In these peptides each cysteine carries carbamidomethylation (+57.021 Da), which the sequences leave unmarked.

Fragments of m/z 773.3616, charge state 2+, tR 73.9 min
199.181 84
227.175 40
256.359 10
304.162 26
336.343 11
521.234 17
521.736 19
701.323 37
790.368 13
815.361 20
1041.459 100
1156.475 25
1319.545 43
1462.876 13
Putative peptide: LIYDPENPNADER
Conf.: 99%
Mods: none
Elemental formula: C66H100N18O25
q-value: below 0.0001
Protein match: Flagellar basal-body rod protein FlgC (flgC, O67243)
Taxon: Aquifex aeolicus
Neutral mass: 1544.709 Da
Explained peaks: 304.162 is y2, 701.323 is y6, 815.361 is y7, 1041.459 is y9, 521.234 is y9²⁺, 1156.475 is y10, 1319.545 is y11, 227.175 is b2, 199.181 is a2, 521.736 is y9²⁺ M+1

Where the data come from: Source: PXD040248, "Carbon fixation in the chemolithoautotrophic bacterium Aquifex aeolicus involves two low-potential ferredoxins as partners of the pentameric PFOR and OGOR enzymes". Organism of origin: Aquifex aeolicus. Recorded for this sample: strain: VF5; material: cells; medium: SME mineral medium with thiosulfate under H2/CO2; time: late exponential phase; extract: total protein extract (5% SDS), S-Trap digestion. Digest: trypsin. Spectra were acquired by HCD fragmentation; the instrument was Q Exactive.